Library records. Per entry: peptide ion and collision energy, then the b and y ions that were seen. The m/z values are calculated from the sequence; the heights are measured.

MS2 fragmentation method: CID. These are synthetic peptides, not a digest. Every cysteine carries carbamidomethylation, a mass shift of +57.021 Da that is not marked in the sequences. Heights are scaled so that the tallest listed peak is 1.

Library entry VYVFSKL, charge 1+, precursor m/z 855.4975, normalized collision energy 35
(260.197,0.19) <y2>
(263.139,0.46) <b2>
(347.229,0.35) <y3>
(362.207,0.81) <b3>
(494.297,1.00) <y4>
(509.276,0.44) <b4>
(593.366,0.67) <y5>
(596.308,0.66) <b5>
(724.403,0.67) <b6>
(756.429,0.10) <y6>

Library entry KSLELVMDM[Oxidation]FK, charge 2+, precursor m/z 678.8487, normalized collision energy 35
(216.134,0.03) <b2>
(294.181,0.08) <y2>
(329.218,0.04) <b3>
(393.680,0.03) <y6^2+>
(401.231,0.02) <b7^2+>
(441.217,0.52) <y3>
(458.261,0.10) <b4>
(514.743,0.02) <y8^2+>
(532.262,0.04) <b9^2+>
(556.244,0.25) <y4>
(571.345,0.24) <b5>
(605.796,0.02) <b10^2+>
(614.801,0.03) <y10^2+>
(670.413,1.00) <b6>
(687.284,0.43) <y5>
(786.352,0.64) <y6>
(801.454,0.19) <b7>
(899.437,0.58) <y7>
(916.481,0.56) <b8>
(1028.479,0.29) <y8>
(1063.516,0.11) <b9>
(1141.563,0.35) <y9>
(1210.585,0.20) <b10>
(1228.595,0.88) <y10>

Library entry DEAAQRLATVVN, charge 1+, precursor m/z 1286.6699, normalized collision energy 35
(671.311,0.05) <b6>
(784.395,0.02) <b7>
(855.432,0.02) <b8>
(956.480,0.02) <b9>
(971.563,0.01) <y9>
(1042.600,0.26) <y10>
(1055.548,0.09) <b10>
(1154.616,1.00) <b11>
(1171.643,0.70) <y11>

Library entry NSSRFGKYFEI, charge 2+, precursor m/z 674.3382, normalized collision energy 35
(202.082,0.04) <b2>
(261.145,0.05) <y2>
(389.204,0.02) <b7^2+>
(408.213,0.08) <y3>
(445.215,0.28) <b4>
(470.735,0.14) <b8^2+>
(530.285,0.28) <y8^2+>
(544.270,0.38) <b9^2+>
(571.276,0.09) <y4>
(573.801,0.11) <y9^2+>
(592.284,0.19) <b5>
(608.791,0.88) <b10^2+>
(617.317,1.00) <y10^2+>
(649.305,0.20) <b6>
(699.371,0.05) <y5>
(756.393,0.05) <y6>
(777.400,0.72) <b7>
(903.461,0.07) <y7>
(940.464,0.47) <b8>
(1059.562,0.05) <y8>
(1087.532,0.24) <b9>
(1146.594,0.06) <y9>
(1216.575,0.01) <b10>